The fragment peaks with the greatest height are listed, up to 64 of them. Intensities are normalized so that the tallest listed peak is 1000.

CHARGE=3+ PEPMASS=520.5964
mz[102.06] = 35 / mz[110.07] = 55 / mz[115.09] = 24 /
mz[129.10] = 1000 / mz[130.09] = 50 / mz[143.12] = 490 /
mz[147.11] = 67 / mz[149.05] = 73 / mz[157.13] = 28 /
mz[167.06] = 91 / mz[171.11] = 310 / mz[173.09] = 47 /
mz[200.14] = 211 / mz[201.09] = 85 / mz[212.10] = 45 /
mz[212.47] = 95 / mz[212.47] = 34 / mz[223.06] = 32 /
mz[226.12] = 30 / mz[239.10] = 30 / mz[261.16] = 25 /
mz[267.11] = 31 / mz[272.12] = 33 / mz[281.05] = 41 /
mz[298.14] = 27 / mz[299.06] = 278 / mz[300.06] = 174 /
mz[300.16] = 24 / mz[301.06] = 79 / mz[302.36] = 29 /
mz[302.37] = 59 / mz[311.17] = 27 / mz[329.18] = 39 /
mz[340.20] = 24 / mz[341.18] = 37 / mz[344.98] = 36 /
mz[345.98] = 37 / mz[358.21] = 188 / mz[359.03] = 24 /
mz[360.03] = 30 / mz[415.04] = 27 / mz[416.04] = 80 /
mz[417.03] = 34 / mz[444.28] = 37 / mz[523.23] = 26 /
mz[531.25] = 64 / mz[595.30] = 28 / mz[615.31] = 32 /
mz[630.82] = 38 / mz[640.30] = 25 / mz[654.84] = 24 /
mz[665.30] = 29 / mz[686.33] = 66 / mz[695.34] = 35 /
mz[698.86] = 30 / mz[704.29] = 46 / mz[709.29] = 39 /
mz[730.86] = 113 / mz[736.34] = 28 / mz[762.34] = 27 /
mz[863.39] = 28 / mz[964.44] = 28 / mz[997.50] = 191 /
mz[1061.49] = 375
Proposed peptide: VAEAKPTTM[Oxidation]Q[Deamidated]QPNK
Confidence in the match: 55%
Not ruled out: VAEAKPTTM[Oxidation]QQ[Deamidated]PNK (confidence 45%)
Localization is not certain.
Measured neutral mass: 1558.767 Da
What each peak is under the best match: immonium E at 102.06; y1-H2O at 129.10; y1-NH3 at 130.09; a2 at 143.12; y1 at 147.11; b2 at 171.11; y2 at 261.16; internal AEA at 272.12; b3 at 300.16; internal EAK-H2O at 311.17; internal EAK at 329.18; y3-H2O at 340.20; y3-NH3 at 341.18; y3 at 358.21; y9^2 at 531.25; y10^2 at 595.30; y5 at 615.31; y11^2 at 630.82; y12-H2O^2 at 686.33; y12^2 at 695.34; y13-CH4SO^2 at 698.86; internal PTTM[Oxidation]Q[Deamidated]Q at 704.29; y13^2 at 730.86; y6 at 762.34; y7 at 863.39; y8 at 964.44; y9-CH4SO at 997.50; y9 at 1061.49

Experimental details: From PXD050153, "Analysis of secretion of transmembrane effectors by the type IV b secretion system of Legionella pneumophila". This one is from Legionella pneumophila. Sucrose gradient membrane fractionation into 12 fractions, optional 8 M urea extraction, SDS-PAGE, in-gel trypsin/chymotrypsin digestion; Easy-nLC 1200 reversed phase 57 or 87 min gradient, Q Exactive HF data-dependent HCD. Digestion: trypsin. Fragmentation method: HCD.